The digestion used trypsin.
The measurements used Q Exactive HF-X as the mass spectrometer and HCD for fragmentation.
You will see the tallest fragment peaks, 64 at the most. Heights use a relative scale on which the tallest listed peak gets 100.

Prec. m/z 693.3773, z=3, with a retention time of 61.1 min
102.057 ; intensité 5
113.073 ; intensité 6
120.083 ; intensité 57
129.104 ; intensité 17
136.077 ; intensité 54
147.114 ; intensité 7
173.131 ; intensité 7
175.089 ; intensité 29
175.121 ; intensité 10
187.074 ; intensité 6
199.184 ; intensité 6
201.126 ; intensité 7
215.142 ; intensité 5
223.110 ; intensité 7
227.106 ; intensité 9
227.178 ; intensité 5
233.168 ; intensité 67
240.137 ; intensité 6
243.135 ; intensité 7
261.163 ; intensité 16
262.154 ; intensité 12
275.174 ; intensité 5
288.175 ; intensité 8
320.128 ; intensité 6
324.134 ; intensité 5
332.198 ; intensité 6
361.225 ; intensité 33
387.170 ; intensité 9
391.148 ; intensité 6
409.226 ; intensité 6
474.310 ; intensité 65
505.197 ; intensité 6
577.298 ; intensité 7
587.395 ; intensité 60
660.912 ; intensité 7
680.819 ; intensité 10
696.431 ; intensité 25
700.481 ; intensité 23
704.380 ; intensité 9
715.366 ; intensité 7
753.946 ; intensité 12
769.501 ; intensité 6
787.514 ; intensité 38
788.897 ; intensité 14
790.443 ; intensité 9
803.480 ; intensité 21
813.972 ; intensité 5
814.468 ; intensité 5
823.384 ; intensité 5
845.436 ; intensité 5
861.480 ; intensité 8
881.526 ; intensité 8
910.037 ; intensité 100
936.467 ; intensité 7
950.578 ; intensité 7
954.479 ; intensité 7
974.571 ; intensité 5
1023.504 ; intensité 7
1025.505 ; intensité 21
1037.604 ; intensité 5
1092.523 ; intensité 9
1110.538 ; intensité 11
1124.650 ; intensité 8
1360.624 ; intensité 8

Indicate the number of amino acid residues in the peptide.
Peptide length = 19 residues.

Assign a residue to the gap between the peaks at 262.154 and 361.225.
The gap is 99.071, which matches valine (V), residue mass 99.068.

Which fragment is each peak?
- 175.12: y1 +R
- 262.15: y2 +S
- 361.23: y3 +V
- 474.31: y4 +L
- 587.40: y5 +L
- 700.48: y6 +L
- 787.51: y7 +S
- 950.58: y8 +Y
- 1037.60: y9 +S
- 1124.65: y10 +S
- 187.07: b2 +EG
- 954.48: b9
- 769.50: y7-H2O
- 387.17: b4-H2O
- 823.38: b8-H2O
- 936.47: b9-H2O
- 1023.50: b10-H2O
- 1110.54: b11-H2O
- 1360.62: b13-H2O
- 680.82: b13-H2O++
- 102.06: a1
- 173.13: int IS-CO
- 199.18: int LL-CO
- 201.13: int IS
- 227.18: int LL
- 324.13: int AHD
- 120.08: F immonium
- 136.08: Y immonium

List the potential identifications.
EGFAIAHDISSYSLLLVSR (prob. 0.99)

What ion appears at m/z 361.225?
That peak, m/z 361.225, is y3: the last 3 residues (VSR), charge 1+.

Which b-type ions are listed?
b2 and b9.

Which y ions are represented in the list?
y1, y2, y3, y4, y5, y6, y7, y8, y9 and y10.

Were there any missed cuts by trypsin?
There are none.